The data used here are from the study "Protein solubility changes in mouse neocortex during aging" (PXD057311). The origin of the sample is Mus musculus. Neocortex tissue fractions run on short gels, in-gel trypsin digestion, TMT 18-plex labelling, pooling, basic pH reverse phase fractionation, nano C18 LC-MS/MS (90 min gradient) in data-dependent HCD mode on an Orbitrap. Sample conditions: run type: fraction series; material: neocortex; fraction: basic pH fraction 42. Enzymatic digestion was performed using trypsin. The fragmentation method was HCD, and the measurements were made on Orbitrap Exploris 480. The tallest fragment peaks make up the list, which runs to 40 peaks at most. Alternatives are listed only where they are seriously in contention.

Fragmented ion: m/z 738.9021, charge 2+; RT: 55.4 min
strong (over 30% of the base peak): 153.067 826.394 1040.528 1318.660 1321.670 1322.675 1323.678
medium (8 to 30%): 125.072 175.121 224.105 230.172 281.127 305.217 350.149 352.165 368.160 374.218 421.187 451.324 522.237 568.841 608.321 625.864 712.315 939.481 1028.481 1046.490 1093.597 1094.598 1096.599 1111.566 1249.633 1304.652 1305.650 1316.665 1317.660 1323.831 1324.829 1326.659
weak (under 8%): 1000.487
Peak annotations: {"305.217": "tag ion", "451.324": "y1"}
Hits:
1. (ac)-ADNPRDAMLK(tmtpro) 0.60
Measured neutral mass: 1475.790 Da